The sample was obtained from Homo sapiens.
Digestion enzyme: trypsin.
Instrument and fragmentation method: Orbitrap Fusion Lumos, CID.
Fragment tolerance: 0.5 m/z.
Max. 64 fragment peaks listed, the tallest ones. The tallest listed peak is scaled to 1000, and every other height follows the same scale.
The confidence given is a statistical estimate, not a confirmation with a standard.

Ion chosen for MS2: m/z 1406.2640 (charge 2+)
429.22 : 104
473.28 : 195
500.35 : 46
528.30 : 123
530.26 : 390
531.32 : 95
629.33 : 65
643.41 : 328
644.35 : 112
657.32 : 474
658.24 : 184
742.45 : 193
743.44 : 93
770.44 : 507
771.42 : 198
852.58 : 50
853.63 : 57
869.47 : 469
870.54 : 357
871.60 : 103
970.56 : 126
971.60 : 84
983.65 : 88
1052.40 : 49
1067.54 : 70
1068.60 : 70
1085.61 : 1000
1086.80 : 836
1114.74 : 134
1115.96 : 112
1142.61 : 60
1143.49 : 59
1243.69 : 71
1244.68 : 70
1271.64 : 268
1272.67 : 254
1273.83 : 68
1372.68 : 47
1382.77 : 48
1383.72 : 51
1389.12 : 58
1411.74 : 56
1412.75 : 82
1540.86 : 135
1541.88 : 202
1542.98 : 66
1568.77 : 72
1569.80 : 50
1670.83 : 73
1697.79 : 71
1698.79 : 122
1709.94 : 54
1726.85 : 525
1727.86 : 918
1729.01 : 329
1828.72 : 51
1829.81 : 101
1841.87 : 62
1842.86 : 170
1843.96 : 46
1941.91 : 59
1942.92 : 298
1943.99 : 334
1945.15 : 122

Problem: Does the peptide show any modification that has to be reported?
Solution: Yes, the peptide carries a TMT 6/10/11-plex tag on the N-terminus and a TMT 6/10/11-plex tag on K22.

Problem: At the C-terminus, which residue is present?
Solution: K = lysine.

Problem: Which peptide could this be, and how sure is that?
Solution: [TMT6plex]-AQVEIVTDGEEPAEMIQVLGPK[TMT6plex]
Estimated confidence: high, 99%
Competing matches: n/a

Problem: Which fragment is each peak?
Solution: 1085.61 b8 | 1086.80 b8 M+1 | 1726.85 y14 | 770.44 b5 | 657.32 b4 | 869.47 b6 | 530.26 y3 | 870.54 y6 | 1943.99 y16 M+1 | 643.41 y4 | 1942.92 y16 | 1271.64 b10 | 1272.67 b10 M+1 | 771.42 b5 M+1 | 473.28 y2 | 742.45 y5 | 658.24 b4 M+1 | 1540.86 y12 | 1114.74 y8 | 970.56 b7 | 528.30 b3 | 644.35 y4 M+1 | 429.22 b2 | 871.60 y6 M+1 | 531.32 y3 M+1 | 743.44 y5 M+1 | 983.65 y7 | 971.60 b7 M+1 | 1568.77 b13 | 1697.79 b14 | 1067.54 b8-H2O | 629.33 a4 | 1841.87 y15 | 1142.61 b9 | 1941.91 b16 | 853.63 y6-NH3 | 1411.74 y11 | 1709.94 y14-NH3 | 1828.72 b15 | 1383.72 b11-NH3 | 1569.80 b13 M+1 | 1382.77 b11-H2O | 1372.68 a11 | 500.35 a3

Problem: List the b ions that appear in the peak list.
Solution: b2, b3, b4, b5, b6, b7, b8, b9, b10, b13, b14, b15 and b16.

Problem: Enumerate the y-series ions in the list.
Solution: y2, y3, y4, y5, y6, y7, y8, y11, y12, y14, y15 and y16.

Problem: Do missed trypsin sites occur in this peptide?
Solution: The peptide contains none.